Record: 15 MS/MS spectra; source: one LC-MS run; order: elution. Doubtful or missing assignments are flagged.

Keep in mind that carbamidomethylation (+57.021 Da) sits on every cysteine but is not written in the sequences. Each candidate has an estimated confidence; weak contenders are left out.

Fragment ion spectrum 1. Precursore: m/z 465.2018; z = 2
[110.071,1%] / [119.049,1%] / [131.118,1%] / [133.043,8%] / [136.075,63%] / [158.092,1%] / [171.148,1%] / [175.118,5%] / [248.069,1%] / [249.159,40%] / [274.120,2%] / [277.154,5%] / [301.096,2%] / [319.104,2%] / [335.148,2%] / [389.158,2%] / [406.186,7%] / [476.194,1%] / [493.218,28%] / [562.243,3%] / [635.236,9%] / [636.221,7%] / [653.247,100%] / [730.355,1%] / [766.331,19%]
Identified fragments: y1 +R = 175.118, y2 +C = 335.148, y3 +A = 406.186, y4 +S = 493.218, y5 +C = 653.247, y6 +L = 766.331, b2 +YL = 277.154, y1-NH3 = 158.092, y3-NH3 = 389.158, y4-NH3 = 476.194, y5-H2O = 635.236, y5-NH3 = 636.221, a2 = 249.159, internal CS = 248.069, internal LC = 274.120, internal CSA-H2O = 301.096, internal CSA = 319.104, immonium C(cam) = 133.043, immonium Y = 136.075
Likeliest peptide: YLCSACR
Confidence: secure, 99%

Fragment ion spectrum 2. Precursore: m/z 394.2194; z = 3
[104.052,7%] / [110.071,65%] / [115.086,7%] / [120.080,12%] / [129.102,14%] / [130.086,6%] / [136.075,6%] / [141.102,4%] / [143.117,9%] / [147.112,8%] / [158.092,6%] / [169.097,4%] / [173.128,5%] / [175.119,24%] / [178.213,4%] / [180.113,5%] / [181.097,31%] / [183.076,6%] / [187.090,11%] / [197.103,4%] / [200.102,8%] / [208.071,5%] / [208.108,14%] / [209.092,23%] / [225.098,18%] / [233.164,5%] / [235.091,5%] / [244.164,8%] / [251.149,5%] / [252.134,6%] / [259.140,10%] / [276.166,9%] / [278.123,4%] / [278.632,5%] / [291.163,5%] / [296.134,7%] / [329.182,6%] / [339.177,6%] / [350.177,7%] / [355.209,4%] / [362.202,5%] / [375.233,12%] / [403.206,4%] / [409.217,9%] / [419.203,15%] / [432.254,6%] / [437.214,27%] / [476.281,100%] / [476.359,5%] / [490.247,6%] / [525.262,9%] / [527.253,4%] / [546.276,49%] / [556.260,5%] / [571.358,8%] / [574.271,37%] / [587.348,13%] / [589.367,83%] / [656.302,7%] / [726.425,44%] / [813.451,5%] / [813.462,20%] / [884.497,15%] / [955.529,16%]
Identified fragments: y1 +R = 175.119, y2 +T = 276.166, y3 +V = 375.233, y4 +T = 476.281, y5 +L = 589.367, y6 +H = 726.425, y7 +S = 813.462, y8 +A = 884.497, y9 +A = 955.529, y1-NH3 = 158.092, y2-NH3 = 259.140, y5-H2O = 571.358, y6-NH3^2 = 355.209, b2-H2O = 208.108, b2-NH3 = 209.092, b4-H2O = 350.177, b5-H2O = 437.214, b6-H2O = 574.271, internal PA-CO = 141.102, internal PA = 169.097, internal SH-CO = 197.103, internal SH = 225.098, internal HL = 251.149, internal ASH-H2O = 278.123, internal ASH = 296.134, internal ASHL = 409.217, immonium H = 110.071
Likeliest peptide: QPAASHLTVTR
Confidence: secure, 99%

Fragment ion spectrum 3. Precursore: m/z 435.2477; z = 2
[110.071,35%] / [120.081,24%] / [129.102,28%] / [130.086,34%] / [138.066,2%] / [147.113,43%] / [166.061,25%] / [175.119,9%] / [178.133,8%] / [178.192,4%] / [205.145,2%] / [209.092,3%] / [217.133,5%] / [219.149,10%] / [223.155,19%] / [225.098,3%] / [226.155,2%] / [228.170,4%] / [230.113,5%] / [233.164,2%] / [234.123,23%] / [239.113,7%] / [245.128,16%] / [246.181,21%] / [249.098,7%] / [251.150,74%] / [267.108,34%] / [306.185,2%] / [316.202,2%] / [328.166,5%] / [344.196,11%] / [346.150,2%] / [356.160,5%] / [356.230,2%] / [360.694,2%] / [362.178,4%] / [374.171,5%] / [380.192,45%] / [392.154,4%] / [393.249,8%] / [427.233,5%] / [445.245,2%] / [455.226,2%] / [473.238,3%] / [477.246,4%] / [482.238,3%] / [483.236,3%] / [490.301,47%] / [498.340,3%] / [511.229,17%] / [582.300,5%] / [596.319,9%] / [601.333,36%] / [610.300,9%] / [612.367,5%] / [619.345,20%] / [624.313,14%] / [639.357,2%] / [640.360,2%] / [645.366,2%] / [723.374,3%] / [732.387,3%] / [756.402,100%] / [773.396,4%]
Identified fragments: y1 +K = 147.113, y2 +V = 246.181, y3 +F = 393.249, y4 +P = 490.301, y5 +E = 619.345, y6 +H = 756.402, b2 +LH = 251.150, b3 +E = 380.192, b4 +P = 477.246, b5 +F = 624.313, y1-H2O = 129.102, y1-NH3 = 130.086, y2-H2O = 228.170, y5-H2O = 601.333, b3-H2O = 362.178, a2 = 223.155, a5 = 596.319, internal PF-CO = 217.133, internal HE-CO = 239.113, internal PF = 245.128, internal HE-H2O = 249.098, internal HE = 267.108, internal PFV = 344.196, internal EPF-H2O = 356.160, internal EPF = 374.171, internal EPFV = 473.238, internal HEPF = 511.229, immonium H = 110.071, immonium F = 120.081
Likeliest peptide: LHEPFVK
Confidence: secure, 99%

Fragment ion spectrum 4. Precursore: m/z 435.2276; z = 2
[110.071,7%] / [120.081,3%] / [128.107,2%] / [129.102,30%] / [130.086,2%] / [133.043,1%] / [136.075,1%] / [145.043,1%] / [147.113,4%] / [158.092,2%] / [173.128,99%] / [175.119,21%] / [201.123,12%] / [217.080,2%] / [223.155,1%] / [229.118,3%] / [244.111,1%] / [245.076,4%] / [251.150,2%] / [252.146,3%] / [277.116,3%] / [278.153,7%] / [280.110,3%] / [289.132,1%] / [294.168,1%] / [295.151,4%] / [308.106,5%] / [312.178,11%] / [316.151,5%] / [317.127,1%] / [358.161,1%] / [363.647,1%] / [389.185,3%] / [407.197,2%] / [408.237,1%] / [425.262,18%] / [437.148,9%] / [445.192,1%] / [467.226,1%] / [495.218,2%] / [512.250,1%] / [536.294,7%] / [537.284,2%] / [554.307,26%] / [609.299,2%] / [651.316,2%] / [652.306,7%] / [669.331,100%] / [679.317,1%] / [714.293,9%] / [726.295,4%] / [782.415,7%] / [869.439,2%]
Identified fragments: y1 +R = 175.119, y2 +H = 312.178, y3 +L = 425.262, y4 +E = 554.307, y5 +D = 669.331, y6 +I = 782.415, b2 +SI = 201.123, b3 +D = 316.151, b4 +E = 445.192, y1-NH3 = 158.092, y2-H2O = 294.168, y2-NH3 = 295.151, y3-NH3 = 408.237, y4-H2O = 536.294, y5-H2O = 651.316, y5-NH3 = 652.306, a2 = 173.128, internal DE-CO = 217.080, internal LH-CO = 223.155, internal ID = 229.118, internal DE = 245.076, internal LH = 251.150, internal IDE = 358.161, internal DELH = 495.218, immonium H = 110.071
Likeliest peptide: SIDELHR
Confidence: uncertain, 45%
Competing matches: SIEDLHR (outside chance, 15%); SLEDIHR (outside chance, 15%); none of these (outside chance, 25%)

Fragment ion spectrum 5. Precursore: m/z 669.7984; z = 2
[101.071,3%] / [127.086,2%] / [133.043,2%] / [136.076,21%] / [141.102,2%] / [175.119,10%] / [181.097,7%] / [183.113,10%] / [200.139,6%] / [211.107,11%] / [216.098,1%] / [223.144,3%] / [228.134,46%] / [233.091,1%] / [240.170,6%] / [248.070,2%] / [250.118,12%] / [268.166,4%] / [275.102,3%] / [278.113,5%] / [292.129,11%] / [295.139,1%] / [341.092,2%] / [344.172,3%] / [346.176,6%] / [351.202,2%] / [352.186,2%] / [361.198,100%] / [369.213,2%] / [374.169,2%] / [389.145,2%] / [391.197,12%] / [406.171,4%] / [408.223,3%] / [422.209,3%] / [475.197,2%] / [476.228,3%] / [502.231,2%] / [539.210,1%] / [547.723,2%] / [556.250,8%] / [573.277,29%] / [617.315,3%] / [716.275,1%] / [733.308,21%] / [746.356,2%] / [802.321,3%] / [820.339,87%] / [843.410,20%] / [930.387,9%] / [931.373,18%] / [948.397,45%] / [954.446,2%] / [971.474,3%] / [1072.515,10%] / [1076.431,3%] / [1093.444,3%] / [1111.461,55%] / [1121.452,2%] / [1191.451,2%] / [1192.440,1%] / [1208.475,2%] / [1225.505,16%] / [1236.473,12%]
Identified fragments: y1 +R = 175.119, y2 +W = 361.198, y3 +D = 476.228, y4 +P = 573.277, y5 +C = 733.308, y6 +S = 820.339, y7 +Q = 948.397, y8 +Y = 1111.461, y9 +N = 1225.505, b2 +IN = 228.134, b3 +Y = 391.197, y2-NH3 = 344.172, y4-NH3 = 556.250, y5-NH3 = 716.275, y7-H2O = 930.387, y7-NH3 = 931.373, y8-H2O = 1093.444, y8-NH3^2 = 547.723, y9-NH3 = 1208.475, b2-NH3 = 211.107, b3-NH3 = 374.169, b4-NH3 = 502.231, a2 = 200.139, internal QS = 216.098, internal SC = 248.070, internal NY-CO = 250.118, internal NY = 278.113, internal YQ = 292.129, internal NYQ = 406.171, immonium Q = 101.071, immonium C(cam) = 133.043, immonium Y = 136.076
Likeliest peptide: INYQSCPDWR
Confidence: secure, 99%

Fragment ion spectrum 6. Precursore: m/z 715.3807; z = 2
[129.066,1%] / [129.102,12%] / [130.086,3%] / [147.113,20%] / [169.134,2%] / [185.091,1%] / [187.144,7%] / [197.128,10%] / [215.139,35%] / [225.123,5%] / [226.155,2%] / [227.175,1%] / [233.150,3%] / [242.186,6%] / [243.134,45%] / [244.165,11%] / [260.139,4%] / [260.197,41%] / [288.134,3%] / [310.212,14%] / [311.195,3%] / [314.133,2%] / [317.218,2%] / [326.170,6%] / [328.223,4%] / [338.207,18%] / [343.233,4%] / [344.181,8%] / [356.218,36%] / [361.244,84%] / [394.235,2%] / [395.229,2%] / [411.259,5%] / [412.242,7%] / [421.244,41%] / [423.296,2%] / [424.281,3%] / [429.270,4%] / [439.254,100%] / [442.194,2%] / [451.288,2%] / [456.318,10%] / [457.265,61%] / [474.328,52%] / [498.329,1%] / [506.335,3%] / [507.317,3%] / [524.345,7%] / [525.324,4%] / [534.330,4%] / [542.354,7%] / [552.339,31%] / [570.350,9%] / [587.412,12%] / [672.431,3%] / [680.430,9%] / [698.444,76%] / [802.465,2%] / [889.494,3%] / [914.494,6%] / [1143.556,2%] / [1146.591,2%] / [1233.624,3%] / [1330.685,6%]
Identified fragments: y1 +K = 147.113, y2 +P = 244.165, y8 = 802.465, y9 +S = 889.494, y11 +EQ = 1146.591, y12 +S = 1233.624, y13 +P = 1330.685, b2 +VP = 197.128, y1-H2O = 129.102, y1-NH3 = 130.086, y2-H2O = 226.155, a2 = 169.134
Likeliest peptide: VPSEQSSGTSLLPK
Confidence: probable, 90%

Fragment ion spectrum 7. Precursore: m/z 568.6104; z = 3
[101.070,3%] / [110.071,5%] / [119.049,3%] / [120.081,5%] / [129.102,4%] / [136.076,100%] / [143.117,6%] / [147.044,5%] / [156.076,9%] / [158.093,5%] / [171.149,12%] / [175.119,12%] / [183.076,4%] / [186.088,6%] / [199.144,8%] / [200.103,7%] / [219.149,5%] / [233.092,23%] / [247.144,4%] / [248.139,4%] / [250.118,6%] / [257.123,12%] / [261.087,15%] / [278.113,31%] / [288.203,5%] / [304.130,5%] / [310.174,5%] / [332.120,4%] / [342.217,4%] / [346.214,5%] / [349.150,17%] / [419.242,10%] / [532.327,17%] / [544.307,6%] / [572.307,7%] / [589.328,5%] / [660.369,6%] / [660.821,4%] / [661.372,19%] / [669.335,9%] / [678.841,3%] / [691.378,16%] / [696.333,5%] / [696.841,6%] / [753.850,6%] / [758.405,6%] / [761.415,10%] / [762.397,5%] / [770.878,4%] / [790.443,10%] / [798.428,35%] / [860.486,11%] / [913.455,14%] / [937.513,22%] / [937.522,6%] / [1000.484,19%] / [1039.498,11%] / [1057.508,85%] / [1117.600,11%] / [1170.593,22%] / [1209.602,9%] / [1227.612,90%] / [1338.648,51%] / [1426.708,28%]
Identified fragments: y1 +R = 175.119, y2 +L = 288.203, y3 +M = 419.242, y4 +L = 532.327, y5 +E = 661.372, y6 +H = 798.428, y7 +D = 913.455, y8 +S = 1000.484, y9 +G = 1057.508, y10 +L = 1170.593, y11 +G = 1227.612, y13 +AQ = 1426.708, y14^2 +N = 770.878, b2 +YN = 278.113, b3 +A = 349.150, y1-NH3 = 158.093, y9-H2O = 1039.498, y11-H2O = 1209.602, y12-NH3 = 1338.648, y12-H2O^2 = 669.335, b2-NH3 = 261.087, b3-NH3 = 332.120, a2 = 250.118, internal NA = 186.088, internal AQ = 200.103, internal AQG = 257.123, immonium Q = 101.070, immonium H = 110.071, immonium Y = 136.076
Likeliest peptide: YNAQGLGSDHELMLR
Confidence: secure, 99%

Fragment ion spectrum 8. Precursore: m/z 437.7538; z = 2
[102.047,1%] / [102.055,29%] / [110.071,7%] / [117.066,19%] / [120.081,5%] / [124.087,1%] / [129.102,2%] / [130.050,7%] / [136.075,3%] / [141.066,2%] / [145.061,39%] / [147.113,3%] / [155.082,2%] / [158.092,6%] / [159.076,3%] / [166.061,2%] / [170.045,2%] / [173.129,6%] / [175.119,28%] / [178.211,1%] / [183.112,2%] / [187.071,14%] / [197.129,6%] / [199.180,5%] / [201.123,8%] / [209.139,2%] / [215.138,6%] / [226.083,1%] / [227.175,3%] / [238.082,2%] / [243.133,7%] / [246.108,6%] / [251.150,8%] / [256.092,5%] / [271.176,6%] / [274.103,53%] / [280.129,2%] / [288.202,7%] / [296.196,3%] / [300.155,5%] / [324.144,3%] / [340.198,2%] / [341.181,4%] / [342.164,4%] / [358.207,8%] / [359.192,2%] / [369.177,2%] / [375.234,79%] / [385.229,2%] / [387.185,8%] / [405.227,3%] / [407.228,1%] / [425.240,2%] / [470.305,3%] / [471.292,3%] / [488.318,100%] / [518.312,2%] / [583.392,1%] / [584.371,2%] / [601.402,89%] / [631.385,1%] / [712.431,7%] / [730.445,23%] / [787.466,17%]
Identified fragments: y1 +R = 175.119, y2 +L = 288.202, y3 +S = 375.234, y4 +I = 488.318, y5 +L = 601.402, y6 +E = 730.445, y7 +G = 787.466, b2 +SG = 145.061, b3 +E = 274.103, b4 +L = 387.185, y1-NH3 = 158.092, y2-NH3 = 271.176, y3-NH3 = 358.207, y4-H2O = 470.305, y4-NH3 = 471.292, y5-H2O = 583.392, y5-NH3 = 584.371, y6-H2O = 712.431, y7-H2O^2 = 385.229, b3-H2O = 256.092, b4-H2O = 369.177, a2 = 117.066, a3 = 246.108, a4 = 359.192, internal GE-CO = 159.076, internal IS-CO = 173.129, internal IS-H2O = 183.112, internal GE = 187.071, internal LI-CO = 199.180, internal IS = 201.123, internal EL-CO = 215.138, internal LI = 227.175, internal EL = 243.133, internal GEL = 300.155, immonium E = 102.055
Likeliest peptide: SGELISLR
Confidence: secure, 99%

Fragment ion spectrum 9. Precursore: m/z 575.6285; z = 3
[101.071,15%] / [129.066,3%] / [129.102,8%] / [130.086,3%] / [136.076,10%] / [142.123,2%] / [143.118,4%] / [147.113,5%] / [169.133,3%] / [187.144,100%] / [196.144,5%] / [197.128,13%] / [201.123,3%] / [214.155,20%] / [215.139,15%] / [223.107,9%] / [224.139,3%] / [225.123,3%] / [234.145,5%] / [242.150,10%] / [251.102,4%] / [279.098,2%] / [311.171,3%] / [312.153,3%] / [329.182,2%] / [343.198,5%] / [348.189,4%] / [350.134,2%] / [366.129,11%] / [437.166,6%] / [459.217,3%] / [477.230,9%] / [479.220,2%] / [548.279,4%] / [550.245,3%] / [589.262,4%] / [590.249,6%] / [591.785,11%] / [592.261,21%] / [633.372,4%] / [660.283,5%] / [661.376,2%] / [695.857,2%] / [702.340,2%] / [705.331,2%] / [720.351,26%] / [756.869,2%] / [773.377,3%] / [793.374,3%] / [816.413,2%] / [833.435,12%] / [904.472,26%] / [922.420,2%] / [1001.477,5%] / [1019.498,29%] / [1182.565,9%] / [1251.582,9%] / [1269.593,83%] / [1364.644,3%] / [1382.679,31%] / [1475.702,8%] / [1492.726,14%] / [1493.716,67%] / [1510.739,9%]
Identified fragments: y1 +K = 147.113, y2 +S = 234.145, y3 +N = 348.189, y4 +E = 477.230, y5 +D = 592.261, y6 +K = 720.351, y7 +L = 833.435, y8 +A = 904.472, y9 +D = 1019.498, y10 +Y = 1182.565, y10^2 = 591.785, y11 +S = 1269.593, y12 +I = 1382.679, y13 +Q = 1510.739, b2 +TL = 215.139, b3 +Q = 343.198, y1-H2O = 129.102, y1-NH3 = 130.086, y4-H2O = 459.217, y6-H2O = 702.340, y7-NH3 = 816.413, y11-H2O = 1251.582, y13-H2O = 1492.726, y13-NH3 = 1493.716, b2-H2O = 197.128, a2 = 187.144, internal IS = 201.123, internal LQ-CO = 214.155, internal SY-CO = 223.107, internal LQ = 242.150, internal SY = 251.102, internal YD = 279.098, internal QIS-H2O = 311.171, internal QIS = 329.182, internal YDA = 350.134, internal SYD = 366.129, internal SYDA = 437.166, immonium Q = 101.071, immonium Y = 136.076
Likeliest peptide: TLQISYDALKDENSK
Confidence: secure, 99%

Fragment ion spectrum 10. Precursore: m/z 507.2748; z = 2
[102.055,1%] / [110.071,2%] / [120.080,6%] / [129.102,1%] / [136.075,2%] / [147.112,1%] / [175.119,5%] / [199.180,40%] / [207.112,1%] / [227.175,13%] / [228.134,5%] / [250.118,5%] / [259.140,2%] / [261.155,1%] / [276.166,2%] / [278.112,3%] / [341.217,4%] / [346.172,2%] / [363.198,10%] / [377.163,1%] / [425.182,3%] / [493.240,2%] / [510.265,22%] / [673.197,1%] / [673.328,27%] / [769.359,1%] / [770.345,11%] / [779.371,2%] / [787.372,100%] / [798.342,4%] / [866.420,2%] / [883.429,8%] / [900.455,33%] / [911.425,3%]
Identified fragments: y1 +R = 175.119, y2 +T = 276.166, y3 +S = 363.198, y4 +F = 510.265, y5 +Y = 673.328, y6 +N = 787.372, y7 +L = 900.455, b2 +IL = 227.175, b3 +N = 341.217, y2-NH3 = 259.140, y3-NH3 = 346.172, y4-NH3 = 493.240, y6-H2O = 769.359, y6-NH3 = 770.345, y7-NH3 = 883.429, a2 = 199.180, internal LN = 228.134, internal NY-CO = 250.118, internal NY = 278.112, internal NYF = 425.182, immonium F = 120.080, immonium Y = 136.075
Likeliest peptide: ILNYFSTR
Confidence: secure, 99%

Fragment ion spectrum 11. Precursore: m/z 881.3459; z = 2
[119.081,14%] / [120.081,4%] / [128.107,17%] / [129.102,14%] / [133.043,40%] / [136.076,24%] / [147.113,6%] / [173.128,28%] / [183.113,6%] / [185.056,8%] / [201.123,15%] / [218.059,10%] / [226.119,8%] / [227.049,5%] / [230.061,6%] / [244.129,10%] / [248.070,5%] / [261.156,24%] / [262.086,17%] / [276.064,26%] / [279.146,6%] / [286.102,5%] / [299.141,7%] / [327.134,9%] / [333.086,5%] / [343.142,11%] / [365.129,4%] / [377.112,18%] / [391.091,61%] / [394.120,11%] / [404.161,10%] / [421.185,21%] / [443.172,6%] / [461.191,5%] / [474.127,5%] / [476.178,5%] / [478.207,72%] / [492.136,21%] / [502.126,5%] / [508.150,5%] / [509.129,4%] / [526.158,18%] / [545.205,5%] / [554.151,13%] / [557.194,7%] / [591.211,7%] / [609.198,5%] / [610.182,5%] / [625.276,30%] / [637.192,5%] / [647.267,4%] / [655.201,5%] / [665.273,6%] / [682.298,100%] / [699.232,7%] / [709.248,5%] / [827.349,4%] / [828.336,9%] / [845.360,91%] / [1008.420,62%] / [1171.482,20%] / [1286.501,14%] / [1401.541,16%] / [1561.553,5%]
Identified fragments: y1 +K = 147.113, y2 +N = 261.156, y3 +C = 421.185, y4 +G = 478.207, y5 +F = 625.276, y6 +G = 682.298, y7 +Y = 845.360, y8 +Y = 1008.420, y9 +Y = 1171.482, y10 +D = 1286.501, y11 +D = 1401.541, y12 +C = 1561.553, b2 +VT = 201.123, b4 +CD = 476.178, b5 +D = 591.211, y1-H2O = 129.102, y2-NH3 = 244.129, y3-NH3 = 404.161, y6-NH3 = 665.273, y7-NH3 = 828.336, b2-H2O = 183.113, b3-H2O = 343.142, a2 = 173.128, internal GC = 218.059, internal CD-CO = 248.070, internal TC = 262.086, internal CD = 276.064, internal YY-CO = 299.141, internal YY = 327.134, internal FGC = 365.129, internal TCD = 377.112, internal CDD = 391.091, internal TCDD = 492.136, internal CDDY = 554.151, immonium F = 120.081, immonium C(cam) = 133.043, immonium Y = 136.076
Likeliest peptide: VTCDDYYYGFGCNK
Confidence: secure, 99%

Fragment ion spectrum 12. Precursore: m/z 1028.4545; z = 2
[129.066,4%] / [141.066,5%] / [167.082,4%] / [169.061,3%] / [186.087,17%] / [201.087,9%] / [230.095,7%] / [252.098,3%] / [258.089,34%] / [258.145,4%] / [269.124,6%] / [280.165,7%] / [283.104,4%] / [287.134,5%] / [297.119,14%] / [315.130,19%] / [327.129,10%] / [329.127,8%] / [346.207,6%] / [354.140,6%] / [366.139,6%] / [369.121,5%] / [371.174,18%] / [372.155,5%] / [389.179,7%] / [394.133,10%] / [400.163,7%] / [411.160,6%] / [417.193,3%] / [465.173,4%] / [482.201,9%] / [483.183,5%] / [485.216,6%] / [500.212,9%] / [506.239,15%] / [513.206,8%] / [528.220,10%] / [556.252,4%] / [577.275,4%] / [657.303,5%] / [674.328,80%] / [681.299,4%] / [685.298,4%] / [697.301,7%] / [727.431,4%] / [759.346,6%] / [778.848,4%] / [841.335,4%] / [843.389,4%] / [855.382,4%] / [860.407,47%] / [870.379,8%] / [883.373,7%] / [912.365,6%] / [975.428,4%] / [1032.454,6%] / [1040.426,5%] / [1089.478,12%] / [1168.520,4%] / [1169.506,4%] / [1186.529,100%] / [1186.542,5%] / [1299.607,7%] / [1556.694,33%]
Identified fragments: y3 +AQK = 346.207, y4 +C = 506.239, y5 +A = 577.275, y6 +P = 674.328, y7 +W = 860.407, y8 +D = 975.428, y9 +G = 1032.454, y10 +G = 1089.478, y11 +P = 1186.529, y12 +L = 1299.607, y14 +PC = 1556.694, y14^2 = 778.848, b3 +GGA = 186.087, b4 +E = 315.130, b5 +G = 372.155, b6 +Q = 500.212, b9 +PCL = 870.379, y2-NH3 = 258.145, y6-NH3 = 657.303, y7-NH3 = 843.389, y11-H2O = 1168.520, y11-NH3 = 1169.506, b4-H2O = 297.119, b5-H2O = 354.140, b6-H2O = 482.201, b6-NH3 = 483.183, a4 = 287.134, internal GA = 129.066, internal AE = 201.087, internal PC-CO = 230.095, internal PC = 258.089, internal PGGD = 327.129, internal PAC = 329.127, internal PCL = 371.174, internal PACA = 400.163, internal PGGDW = 513.206, internal PACAQ = 528.220
Likeliest peptide: GGAEGQPCLPGGDWPACAQK
Confidence: secure, 99%

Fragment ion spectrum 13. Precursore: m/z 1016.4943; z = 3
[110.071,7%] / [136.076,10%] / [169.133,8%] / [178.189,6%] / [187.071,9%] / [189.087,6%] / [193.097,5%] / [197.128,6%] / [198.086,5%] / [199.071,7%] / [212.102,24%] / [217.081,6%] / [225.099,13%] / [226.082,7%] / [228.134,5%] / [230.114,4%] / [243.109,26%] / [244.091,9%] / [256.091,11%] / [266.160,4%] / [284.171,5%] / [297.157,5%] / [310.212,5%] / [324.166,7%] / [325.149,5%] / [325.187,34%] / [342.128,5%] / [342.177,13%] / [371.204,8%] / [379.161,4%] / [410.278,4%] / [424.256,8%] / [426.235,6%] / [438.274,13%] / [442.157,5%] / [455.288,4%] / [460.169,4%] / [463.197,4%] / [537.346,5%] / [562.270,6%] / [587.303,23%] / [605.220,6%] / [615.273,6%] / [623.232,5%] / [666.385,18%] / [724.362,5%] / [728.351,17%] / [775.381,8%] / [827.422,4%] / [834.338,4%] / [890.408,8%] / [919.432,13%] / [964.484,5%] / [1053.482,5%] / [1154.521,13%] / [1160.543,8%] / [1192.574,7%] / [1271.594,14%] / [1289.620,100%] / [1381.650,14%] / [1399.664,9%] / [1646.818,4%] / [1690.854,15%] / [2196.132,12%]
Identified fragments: y2 +HK = 284.171, y3 +S = 371.204, y5 +ED = 615.273, y6 +I = 728.351, y7 +V = 827.422, y8 +H = 964.484, y11 +GGN = 1192.574, y20 = 2196.132, b2 +DT = 217.081, b5 +GEG = 460.169, b6 +Y = 623.232, b12 = 1289.620, b22^2 = 1160.543, y2-H2O = 266.160, y13-H2O = 1399.664, b2-H2O = 199.071, b3-H2O = 256.091, b5-H2O = 442.157, b6-H2O = 605.220, b8-H2O = 834.338, b12-H2O = 1271.594, a2 = 189.087, internal GE = 187.071, internal PN = 212.102, internal SH = 225.099, internal GEG-H2O = 226.082, internal NI = 228.134, internal QT = 230.114, internal GEG = 244.091, internal PNI = 325.187, internal TPNI = 426.235, internal PNII = 438.274, internal IILD = 455.288, internal PGGNHV = 562.270, internal PNIILD = 666.385, immonium H = 110.071, immonium Y = 136.076
Likeliest peptide: DTGEGYQTPNIILDIQPGGNHVIEDSHK
Confidence: probable, 90%

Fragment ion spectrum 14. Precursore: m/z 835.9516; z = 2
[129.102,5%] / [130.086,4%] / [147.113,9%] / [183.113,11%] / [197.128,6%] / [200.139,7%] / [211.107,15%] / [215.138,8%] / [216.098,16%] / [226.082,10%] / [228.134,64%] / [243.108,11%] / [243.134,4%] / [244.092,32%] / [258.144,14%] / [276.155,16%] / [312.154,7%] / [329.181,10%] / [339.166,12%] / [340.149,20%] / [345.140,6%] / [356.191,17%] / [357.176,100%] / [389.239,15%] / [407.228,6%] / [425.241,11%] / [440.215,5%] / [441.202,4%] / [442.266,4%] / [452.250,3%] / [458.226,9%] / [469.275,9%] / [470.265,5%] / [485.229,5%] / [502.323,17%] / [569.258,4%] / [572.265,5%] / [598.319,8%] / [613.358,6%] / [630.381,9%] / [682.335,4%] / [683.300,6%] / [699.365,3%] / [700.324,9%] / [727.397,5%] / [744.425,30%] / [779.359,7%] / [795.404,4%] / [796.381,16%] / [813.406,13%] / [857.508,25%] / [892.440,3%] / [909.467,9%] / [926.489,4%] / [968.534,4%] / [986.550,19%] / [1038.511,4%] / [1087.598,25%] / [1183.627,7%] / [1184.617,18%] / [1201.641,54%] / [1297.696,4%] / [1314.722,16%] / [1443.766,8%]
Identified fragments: y1 +K = 147.113, y2 +E = 276.155, y3 +I = 389.239, y4 +L = 502.323, y5 +Q = 630.381, y6 +N = 744.425, y7 +I = 857.508, y8 +E = 986.550, y9 +T = 1087.598, y10 +N = 1201.641, y11 +I = 1314.722, y12 +E = 1443.766, b2 +IN = 228.134, b3 +E = 357.176, b4 +I = 470.265, y1-H2O = 129.102, y1-NH3 = 130.086, y2-H2O = 258.144, y5-NH3 = 613.358, y6-NH3 = 727.397, y8-H2O = 968.534, y10-H2O = 1183.627, y10-NH3 = 1184.617, y11-NH3 = 1297.696, b2-NH3 = 211.107, b3-H2O = 339.166, b3-NH3 = 340.149, b4-H2O = 452.250, b7-H2O = 796.381, b8-H2O = 909.467, a2 = 200.139, a3 = 329.181, a4 = 442.266, internal EI-CO = 215.138, internal NT = 216.098, internal NE-H2O = 226.082, internal NQ = 243.108, internal EI = 243.134, internal NE = 244.092, internal NTE = 345.140, internal INQ = 356.191, internal EINT = 458.226, internal INQL = 469.275
Likeliest peptide: INEINTEINQLIEK
Confidence: secure, 99%

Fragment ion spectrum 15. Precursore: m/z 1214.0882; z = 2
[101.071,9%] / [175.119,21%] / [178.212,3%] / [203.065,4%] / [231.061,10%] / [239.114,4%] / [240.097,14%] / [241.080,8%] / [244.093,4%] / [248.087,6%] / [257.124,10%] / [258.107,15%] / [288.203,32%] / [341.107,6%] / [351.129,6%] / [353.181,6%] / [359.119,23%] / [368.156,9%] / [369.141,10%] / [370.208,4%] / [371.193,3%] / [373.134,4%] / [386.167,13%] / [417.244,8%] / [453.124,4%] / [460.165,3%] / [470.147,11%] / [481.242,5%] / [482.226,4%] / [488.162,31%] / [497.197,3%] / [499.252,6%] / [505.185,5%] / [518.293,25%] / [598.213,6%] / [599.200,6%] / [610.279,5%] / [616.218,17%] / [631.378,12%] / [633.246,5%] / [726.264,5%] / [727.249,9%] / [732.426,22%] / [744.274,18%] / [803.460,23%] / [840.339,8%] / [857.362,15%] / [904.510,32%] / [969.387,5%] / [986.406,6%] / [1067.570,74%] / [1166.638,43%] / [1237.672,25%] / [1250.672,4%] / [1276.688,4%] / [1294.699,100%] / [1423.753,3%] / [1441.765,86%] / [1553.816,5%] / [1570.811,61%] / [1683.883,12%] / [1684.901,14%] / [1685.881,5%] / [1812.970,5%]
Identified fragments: y1 +R = 175.119, y2 +I = 288.203, y3 +E = 417.244, y4 +T = 518.293, y5 +I = 631.378, y6 +T = 732.426, y7 +A = 803.460, y8 +T = 904.510, y9 +Y = 1067.570, y10 +V = 1166.638, y11 +A = 1237.672, y12 +G = 1294.699, y13 +F = 1441.765, y14 +E = 1570.811, y15 +L = 1683.883, b2 +DD = 231.061, b3 +Q = 359.119, b4 +E = 488.162, b5 +Q = 616.218, b6 +Q = 744.274, b7 +L = 857.362, b8 +E = 986.406, y12-H2O = 1276.688, y13-H2O = 1423.753, b3-H2O = 341.107, b4-H2O = 470.147, b5-H2O = 598.213, b6-H2O = 726.264, b6-NH3 = 727.249, b7-NH3 = 840.339, a2 = 203.065, a4 = 460.165, internal QE-H2O = 240.097, internal DQ = 244.093, internal QQ = 257.124, internal QE = 258.107, internal QLE-H2O = 353.181, internal QEQ-H2O = 368.156, internal QQL = 370.208, internal QLE = 371.193, internal DQE = 373.134, internal QEQ = 386.167, internal EQQL = 499.252, immonium Q = 101.071
Likeliest peptide: DDQEQQLEFGAVYTATITEIR
Confidence: secure, 99%

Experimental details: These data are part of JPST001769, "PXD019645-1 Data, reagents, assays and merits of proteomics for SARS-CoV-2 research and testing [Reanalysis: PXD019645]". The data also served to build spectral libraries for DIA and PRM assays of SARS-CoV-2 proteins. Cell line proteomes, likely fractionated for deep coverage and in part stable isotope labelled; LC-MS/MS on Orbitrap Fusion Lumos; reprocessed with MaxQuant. Digestion of the proteins employed trypsin. The instrument was Orbitrap Fusion Lumos.